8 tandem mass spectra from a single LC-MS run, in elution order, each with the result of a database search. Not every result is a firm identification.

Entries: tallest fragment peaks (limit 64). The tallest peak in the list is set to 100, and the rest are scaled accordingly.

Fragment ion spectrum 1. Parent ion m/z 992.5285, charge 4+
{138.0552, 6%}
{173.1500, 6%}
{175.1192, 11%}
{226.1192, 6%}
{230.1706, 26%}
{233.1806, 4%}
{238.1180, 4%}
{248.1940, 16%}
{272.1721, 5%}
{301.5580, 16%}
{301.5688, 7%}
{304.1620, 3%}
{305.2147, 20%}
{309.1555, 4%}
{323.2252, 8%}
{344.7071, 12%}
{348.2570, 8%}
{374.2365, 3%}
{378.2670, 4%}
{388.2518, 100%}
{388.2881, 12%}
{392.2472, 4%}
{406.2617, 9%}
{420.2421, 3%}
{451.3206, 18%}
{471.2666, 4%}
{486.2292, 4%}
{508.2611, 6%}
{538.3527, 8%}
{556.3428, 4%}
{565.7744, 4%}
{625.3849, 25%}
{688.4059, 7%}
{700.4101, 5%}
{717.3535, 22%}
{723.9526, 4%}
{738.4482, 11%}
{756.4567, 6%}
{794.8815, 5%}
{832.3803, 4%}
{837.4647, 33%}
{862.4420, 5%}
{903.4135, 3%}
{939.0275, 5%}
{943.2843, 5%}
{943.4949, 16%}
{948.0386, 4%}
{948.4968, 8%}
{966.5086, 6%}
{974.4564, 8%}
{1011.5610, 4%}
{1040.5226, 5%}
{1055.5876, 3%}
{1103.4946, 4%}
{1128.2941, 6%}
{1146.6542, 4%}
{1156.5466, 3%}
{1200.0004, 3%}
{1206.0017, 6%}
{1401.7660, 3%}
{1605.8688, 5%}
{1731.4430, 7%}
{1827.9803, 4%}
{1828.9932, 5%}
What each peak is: [(305.21, "intact tag"), (451.32, "y1"), (486.23, "b1"), (538.35, "y2"), (556.34, "b3-H3PO4"), (625.38, "y3"), (756.46, "y8++"), (837.46, "y5"), (943.49, "b14-H3PO4++"), (948.50, "y6-H2O"), (966.51, "y6"), (1055.59, "y14++")]
Match: [TMTpro]-T[Phospho]PALS[Phospho]PQRPLTTQQPQSGTLK[TMTpro]EPDSSK[TMTpro] via the M+2 peak [moderate]; or [TMTpro]-T[Phospho]PALSPQRPLT[Phospho]TQQPQSGTLK[TMTpro]EPDSSK[TMTpro] via the M+2 peak [very low]; or [TMTpro]-T[Phospho]PALSPQRPLTT[Phospho]QQPQSGTLK[TMTpro]EPDSSK[TMTpro] via the M+2 peak [very low]
The site of the modification is ambiguous.

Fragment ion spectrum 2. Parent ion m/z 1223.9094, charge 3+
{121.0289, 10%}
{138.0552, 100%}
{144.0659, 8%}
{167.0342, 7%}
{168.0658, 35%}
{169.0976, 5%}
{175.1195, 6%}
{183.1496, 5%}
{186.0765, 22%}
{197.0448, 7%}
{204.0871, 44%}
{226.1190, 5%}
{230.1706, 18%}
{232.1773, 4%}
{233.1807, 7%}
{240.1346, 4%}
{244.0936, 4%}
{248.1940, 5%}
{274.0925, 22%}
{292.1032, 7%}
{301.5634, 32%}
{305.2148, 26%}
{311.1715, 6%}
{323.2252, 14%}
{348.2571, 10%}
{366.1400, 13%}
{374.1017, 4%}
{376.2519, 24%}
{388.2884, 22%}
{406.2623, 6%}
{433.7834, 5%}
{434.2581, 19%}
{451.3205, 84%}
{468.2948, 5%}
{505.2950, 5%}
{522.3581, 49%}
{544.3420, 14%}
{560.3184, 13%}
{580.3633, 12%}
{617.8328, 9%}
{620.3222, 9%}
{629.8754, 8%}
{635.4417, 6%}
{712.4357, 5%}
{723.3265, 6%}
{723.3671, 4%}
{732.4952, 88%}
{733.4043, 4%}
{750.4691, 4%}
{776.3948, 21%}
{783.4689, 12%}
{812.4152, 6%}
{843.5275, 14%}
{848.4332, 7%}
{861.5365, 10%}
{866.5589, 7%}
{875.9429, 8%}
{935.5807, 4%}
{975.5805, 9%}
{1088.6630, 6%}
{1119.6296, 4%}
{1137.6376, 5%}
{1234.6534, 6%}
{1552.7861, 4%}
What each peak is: [(305.21, "intact tag"), (406.26, "a1"), (433.78, "b2++"), (434.26, "b1"), (451.32, "y1"), (468.29, "b3-H3PO4++"), (522.36, "y2"), (635.44, "y3"), (732.50, "y4"), (843.53, "y5-H2O"), (861.54, "y5"), (866.56, "b2"), (935.58, "b3-H3PO4"), (975.58, "y6"), (1088.66, "y7"), (1137.64, "b5-H3PO4")]
Match: [TMTpro]-EK[TMTpro]S[Phospho]SDDT[Phospho]TDAQM[Oxidation]DEQDLNEPLAK[TMTpro] via the M+1 peak [low]; or [TMTpro]-EK[TMTpro]S[Phospho]SDDTT[Phospho]DAQM[Oxidation]DEQDLNEPLAK[TMTpro] via the M+1 peak [very low]; or [TMTpro]-EK[TMTpro]S[Phospho]S[Phospho]DDTTDAQM[Oxidation]DEQDLNEPLAK[TMTpro] via the M+1 peak [very low]
The site of the modification is ambiguous.

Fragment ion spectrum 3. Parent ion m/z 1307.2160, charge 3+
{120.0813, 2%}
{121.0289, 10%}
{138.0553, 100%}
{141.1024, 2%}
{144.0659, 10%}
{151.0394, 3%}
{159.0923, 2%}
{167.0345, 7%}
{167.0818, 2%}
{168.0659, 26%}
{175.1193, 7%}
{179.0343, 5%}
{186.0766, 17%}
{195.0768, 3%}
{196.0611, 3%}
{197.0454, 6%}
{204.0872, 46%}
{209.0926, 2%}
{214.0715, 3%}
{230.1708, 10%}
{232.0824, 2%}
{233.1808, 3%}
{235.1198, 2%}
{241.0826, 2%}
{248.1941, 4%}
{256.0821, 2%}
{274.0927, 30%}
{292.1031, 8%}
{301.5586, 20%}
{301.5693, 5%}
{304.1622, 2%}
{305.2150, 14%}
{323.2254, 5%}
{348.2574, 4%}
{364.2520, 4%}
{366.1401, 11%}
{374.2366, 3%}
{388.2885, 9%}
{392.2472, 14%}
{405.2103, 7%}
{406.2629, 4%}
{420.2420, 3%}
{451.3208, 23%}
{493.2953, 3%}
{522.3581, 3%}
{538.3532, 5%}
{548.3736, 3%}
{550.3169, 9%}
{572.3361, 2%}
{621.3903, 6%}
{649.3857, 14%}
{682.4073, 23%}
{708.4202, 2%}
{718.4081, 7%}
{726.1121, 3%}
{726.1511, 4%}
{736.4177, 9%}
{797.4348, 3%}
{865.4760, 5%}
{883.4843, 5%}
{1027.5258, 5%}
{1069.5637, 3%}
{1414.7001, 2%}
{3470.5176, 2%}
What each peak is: [(120.08, "F immonium"), (159.09, "W immonium"), (305.22, "intact tag"), (364.25, "a1"), (392.25, "b1"), (451.32, "y1"), (493.30, "b2"), (538.35, "y2"), (550.32, "b3"), (621.39, "a4"), (649.39, "b4"), (682.41, "y4"), (708.42, "a5"), (718.41, "b5-H2O"), (736.42, "b5"), (797.43, "y5"), (865.48, "b6-H2O"), (883.48, "b6"), (1027.53, "y7"), (1069.56, "b7")]
Match: [TMTpro]-STGVSFWT[Phospho]QDS[Phospho]DEN[Deamidated]EQERQSDTEDGSSK[TMTpro] via the M+1 peak [very low]; or [TMTpro]-STGVSFWT[Phospho]QDS[Phospho]DENEQERQ[Deamidated]SDTEDGSSK[TMTpro] via the M+1 peak [very low]; or [TMTpro]-STGVSFWT[Phospho]QDS[Phospho]DENEQ[Deamidated]ERQSDTEDGSSK[TMTpro] via the M+1 peak [very low]; or [TMTpro]-STGVSFWT[Phospho]Q[Deamidated]DS[Phospho]DENEQERQSDTEDGSSK[TMTpro] via the M+1 peak [very low]

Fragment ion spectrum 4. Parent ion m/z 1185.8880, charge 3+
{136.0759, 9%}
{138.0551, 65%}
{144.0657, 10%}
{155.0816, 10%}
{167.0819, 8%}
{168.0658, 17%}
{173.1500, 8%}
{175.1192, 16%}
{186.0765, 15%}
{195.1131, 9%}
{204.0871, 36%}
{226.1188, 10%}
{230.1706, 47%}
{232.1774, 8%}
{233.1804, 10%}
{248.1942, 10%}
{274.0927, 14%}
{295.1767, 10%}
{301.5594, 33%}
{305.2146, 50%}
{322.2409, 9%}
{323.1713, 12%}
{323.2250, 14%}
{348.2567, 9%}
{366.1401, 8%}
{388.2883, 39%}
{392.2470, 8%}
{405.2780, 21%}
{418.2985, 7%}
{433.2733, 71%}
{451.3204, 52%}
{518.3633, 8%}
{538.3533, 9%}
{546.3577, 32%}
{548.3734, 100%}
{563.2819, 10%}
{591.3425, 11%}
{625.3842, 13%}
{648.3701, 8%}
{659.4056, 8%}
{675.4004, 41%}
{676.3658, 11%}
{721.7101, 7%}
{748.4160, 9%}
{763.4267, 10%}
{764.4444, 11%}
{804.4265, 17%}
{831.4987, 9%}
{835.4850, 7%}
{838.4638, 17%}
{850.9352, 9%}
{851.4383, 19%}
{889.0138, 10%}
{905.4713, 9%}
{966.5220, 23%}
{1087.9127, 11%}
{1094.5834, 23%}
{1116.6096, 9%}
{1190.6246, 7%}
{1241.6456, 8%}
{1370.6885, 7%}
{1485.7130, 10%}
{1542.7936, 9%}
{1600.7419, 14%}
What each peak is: [(136.08, "Y immonium"), (305.21, "intact tag"), (405.28, "a1"), (433.27, "b1"), (451.32, "y1"), (518.36, "a2"), (538.35, "y2"), (546.36, "b2"), (625.38, "y3"), (675.40, "b3"), (838.46, "b4"), (966.52, "b5"), (1094.58, "b6"), (1241.65, "b7"), (1370.69, "b8"), (1485.71, "b9"), (1600.74, "b10")]
Match: [TMTpro]-QLEYQQFEDDK[TMTpro]LS[Phospho]QRS[Phospho]S[Phospho]SSK[TMTpro] [high]
Monoisotopic mass: 3554.6554 Da | Matched intensity: 35% | Bonds covered: 13 of 19

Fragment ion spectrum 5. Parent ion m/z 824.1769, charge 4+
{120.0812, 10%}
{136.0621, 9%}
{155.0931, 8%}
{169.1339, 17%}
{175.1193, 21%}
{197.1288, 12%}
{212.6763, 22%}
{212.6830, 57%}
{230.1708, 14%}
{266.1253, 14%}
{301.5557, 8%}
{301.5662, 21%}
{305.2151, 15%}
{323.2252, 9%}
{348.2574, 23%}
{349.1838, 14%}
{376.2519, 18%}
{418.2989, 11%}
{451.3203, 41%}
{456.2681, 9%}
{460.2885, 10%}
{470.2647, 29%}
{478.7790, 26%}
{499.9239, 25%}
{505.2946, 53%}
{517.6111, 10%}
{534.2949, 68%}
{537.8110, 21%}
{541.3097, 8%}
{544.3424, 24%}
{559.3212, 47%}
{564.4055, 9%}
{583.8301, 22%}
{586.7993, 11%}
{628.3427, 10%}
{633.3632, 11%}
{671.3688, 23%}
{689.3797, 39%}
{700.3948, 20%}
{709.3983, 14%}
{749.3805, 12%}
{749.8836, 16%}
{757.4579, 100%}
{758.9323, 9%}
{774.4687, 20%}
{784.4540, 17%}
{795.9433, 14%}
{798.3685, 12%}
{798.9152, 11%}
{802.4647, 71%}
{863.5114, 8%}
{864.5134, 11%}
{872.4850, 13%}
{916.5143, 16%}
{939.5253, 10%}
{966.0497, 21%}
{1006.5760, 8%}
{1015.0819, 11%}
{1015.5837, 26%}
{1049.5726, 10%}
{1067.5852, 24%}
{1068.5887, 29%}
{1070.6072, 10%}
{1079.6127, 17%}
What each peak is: [(175.12, "y1"), (305.22, "intact tag"), (348.26, "a1"), (349.18, "y3"), (376.25, "b1"), (470.26, "b6++"), (505.29, "b2"), (534.29, "b7++"), (541.31, "y5-H2O"), (559.32, "y5"), (583.83, "b8++"), (628.34, "y6-H3PO4"), (633.36, "b9++"), (671.37, "b4-H2O"), (689.38, "b4"), (774.47, "a5"), (784.45, "b5-H2O"), (802.46, "b5"), (939.53, "b6"), (1015.08, "b16-H3PO4++"), (1015.58, "b16-H3PO4++ isotope"), (1049.57, "b7-H2O"), (1067.59, "b7"), (1068.59, "b7 isotope")]
Match: [TMTpro]-AEPSLHQVVLQPSRLS[Phospho]PLTQS[Phospho]PLSSR via the M+2 peak [moderate]; or [TMTpro]-AEPSLHQVVLQPS[Phospho]RLSPLTQS[Phospho]PLSSR via the M+2 peak [very low]
The site of the modification is ambiguous.

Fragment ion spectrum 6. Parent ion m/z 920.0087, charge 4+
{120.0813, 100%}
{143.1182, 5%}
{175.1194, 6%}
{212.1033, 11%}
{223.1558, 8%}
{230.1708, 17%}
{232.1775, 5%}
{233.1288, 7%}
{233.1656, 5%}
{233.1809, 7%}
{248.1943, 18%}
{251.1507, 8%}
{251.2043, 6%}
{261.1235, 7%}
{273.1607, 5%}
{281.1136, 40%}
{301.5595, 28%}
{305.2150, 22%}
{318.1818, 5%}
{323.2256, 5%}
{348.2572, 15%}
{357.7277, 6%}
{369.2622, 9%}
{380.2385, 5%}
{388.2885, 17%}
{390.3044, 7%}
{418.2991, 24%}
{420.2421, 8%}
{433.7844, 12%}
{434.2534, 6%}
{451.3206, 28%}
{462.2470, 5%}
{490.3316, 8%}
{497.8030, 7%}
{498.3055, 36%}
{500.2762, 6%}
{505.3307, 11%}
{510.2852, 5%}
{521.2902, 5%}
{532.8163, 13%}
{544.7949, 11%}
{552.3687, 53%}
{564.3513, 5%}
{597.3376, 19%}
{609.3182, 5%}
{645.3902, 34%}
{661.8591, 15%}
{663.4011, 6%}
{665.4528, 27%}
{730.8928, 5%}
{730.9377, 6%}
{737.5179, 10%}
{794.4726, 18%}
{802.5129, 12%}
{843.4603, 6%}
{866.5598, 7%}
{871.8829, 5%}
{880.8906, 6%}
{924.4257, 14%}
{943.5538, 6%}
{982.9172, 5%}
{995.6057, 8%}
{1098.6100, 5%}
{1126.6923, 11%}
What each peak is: [(120.08, "F immonium"), (305.22, "intact tag"), (390.30, "a1"), (418.30, "b1"), (451.32, "y1"), (462.25, "int PNLH"), (505.33, "b2"), (552.37, "y2"), (645.39, "b4-H3PO4"), (665.45, "y3"), (794.47, "b10-H3PO4++"), (802.51, "y4"), (843.46, "b10++"), (943.55, "int PQEVGK[TMTpro]"), (1098.61, "b8-H3PO4"), (1126.69, "y7")]
Match: [TMTpro]-LSAS[Phospho]PQEVGK[TMTpro]PYLESFQPNLHITK[TMTpro] via the M+1 peak [high]
Monoisotopic mass: 3674.9895 Da | Matched intensity: 44% | Bonds covered: 8 of 23

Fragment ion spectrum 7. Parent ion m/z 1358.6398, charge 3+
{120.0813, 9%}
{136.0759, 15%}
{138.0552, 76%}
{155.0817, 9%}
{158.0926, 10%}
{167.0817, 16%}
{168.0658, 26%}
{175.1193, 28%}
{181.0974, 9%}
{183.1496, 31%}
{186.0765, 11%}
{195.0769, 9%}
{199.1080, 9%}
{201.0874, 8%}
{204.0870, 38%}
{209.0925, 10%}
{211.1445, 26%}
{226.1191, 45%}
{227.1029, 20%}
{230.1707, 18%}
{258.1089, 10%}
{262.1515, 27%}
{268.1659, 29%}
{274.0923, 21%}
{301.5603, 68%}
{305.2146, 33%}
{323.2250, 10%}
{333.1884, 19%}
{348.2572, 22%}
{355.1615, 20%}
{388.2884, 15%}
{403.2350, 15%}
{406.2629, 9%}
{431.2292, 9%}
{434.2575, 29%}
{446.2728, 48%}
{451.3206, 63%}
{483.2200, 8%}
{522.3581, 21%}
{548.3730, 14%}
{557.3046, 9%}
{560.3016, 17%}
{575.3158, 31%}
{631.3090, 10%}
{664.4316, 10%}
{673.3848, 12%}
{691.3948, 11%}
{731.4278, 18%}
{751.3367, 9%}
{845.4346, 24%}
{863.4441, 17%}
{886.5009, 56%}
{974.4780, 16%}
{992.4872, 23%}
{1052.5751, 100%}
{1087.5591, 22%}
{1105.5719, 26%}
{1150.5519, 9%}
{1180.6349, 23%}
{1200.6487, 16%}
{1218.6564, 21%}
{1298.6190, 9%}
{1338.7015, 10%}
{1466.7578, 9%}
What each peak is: [(136.08, "Y immonium"), (158.09, "y1-NH3"), (175.12, "y1"), (181.10, "int PT-H2O"), (183.15, "int LP-CO"), (199.11, "int PT"), (201.09, "int AE"), (209.09, "int EP-H2O"), (211.14, "int LP"), (226.12, "int PQ"), (227.10, "int EP"), (258.11, "int QE"), (262.15, "y2"), (268.17, "int PLG"), (305.21, "intact tag"), (333.19, "y3"), (355.16, "int EPQ"), (406.26, "a1"), (434.26, "b1"), (446.27, "y4"), (483.22, "int PQEGA"), (557.30, "y5-H2O"), (560.30, "b3-H2O"), (575.32, "y5"), (673.38, "b4-H2O"), (691.39, "b4"), (845.43, "b6-H2O"), (863.44, "b6"), (886.50, "y8"), (974.48, "b7-H2O"), (992.49, "b7"), (1052.58, "y10-H3PO4"), (1087.56, "b8-H2O"), (1105.57, "b8"), (1150.55, "y10"), (1180.63, "y12-H3PO4"), (1200.65, "b9-H2O"), (1218.66, "b9"), (1338.70, "y14-H3PO4"), (1466.76, "y16-H3PO4")]
Match: [TMTpro]-EGSLGDELLPLGY[Phospho]AEPEPQEGASAGAPS[Phospho]PTLELASR via the M+1 peak [high]
Monoisotopic mass: 4071.8928 Da | Matched intensity: 63% | Bonds covered: 13 of 35

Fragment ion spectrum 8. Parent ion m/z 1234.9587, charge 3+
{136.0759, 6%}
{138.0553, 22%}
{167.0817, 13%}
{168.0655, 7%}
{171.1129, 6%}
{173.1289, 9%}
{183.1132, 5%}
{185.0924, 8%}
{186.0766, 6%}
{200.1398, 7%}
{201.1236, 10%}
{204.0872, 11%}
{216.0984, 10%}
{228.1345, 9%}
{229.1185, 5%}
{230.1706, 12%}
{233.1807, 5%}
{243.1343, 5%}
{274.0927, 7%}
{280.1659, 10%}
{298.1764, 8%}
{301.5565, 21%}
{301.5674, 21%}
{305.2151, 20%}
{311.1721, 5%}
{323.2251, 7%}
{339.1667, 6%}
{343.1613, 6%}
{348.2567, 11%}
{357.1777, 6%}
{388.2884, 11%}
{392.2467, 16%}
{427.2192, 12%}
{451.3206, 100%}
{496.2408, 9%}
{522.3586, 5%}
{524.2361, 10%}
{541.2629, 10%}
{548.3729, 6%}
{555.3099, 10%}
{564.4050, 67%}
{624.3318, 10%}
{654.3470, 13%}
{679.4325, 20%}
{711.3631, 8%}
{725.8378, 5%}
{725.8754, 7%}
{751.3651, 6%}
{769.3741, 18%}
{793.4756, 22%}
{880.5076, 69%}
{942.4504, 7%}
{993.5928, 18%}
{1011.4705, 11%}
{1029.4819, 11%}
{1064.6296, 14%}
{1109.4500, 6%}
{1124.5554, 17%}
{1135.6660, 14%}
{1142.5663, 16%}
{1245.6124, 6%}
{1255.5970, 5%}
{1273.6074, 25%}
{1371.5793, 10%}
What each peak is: [(136.08, "Y immonium"), (167.08, "int PS-H2O"), (171.11, "int VA"), (173.13, "int SL-CO"), (183.11, "int SL-H2O"), (185.09, "int PS"), (200.14, "int NL-CO"), (201.12, "int SL"), (216.10, "int SQ"), (228.13, "int NL"), (229.12, "int LD"), (243.13, "int LE"), (280.17, "int PSL-H2O"), (298.18, "int PSL"), (305.22, "intact tag"), (339.17, "int LEN-H2O"), (343.16, "int NLD"), (357.18, "int LEN"), (392.25, "b1"), (427.22, "int PSLE"), (451.32, "y1"), (541.26, "int PSLEN"), (555.31, "b2"), (564.41, "y2"), (624.33, "b3-H3PO4"), (654.35, "int PSLENL"), (679.43, "y3"), (711.36, "b4-H3PO4"), (793.48, "y4"), (880.51, "y5"), (942.45, "b7-H3PO4"), (993.59, "y6"), (1029.48, "b8-H3PO4"), (1064.63, "y7"), (1109.45, "b8-H2O"), (1135.67, "y8"), (1142.57, "b9-H3PO4"), (1273.61, "b10-H3PO4"), (1371.58, "b10")]
Match: [TMTpro]-SYS[Phospho]SSSGSLMPSLENLDLSQVAAISNDLK[TMTpro] via the M+1 peak [very low]; or [TMTpro]-SYSS[Phospho]SSGSLMPSLENLDLSQVAAISNDLK[TMTpro] via the M+1 peak [very low]; or [TMTpro]-SYSSS[Phospho]SGSLMPSLENLDLSQVAAISNDLK[TMTpro] via the M+1 peak [very low]; or [TMTpro]-SYSSSS[Phospho]GSLMPSLENLDLSQVAAISNDLK[TMTpro] via the M+1 peak [very low]
The site of the modification is ambiguous.

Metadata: Sampled organism(s): Mus musculus. Proteins were cut into peptides with trypsin. Instrument and fragmentation method: Q Exactive HF, HCD.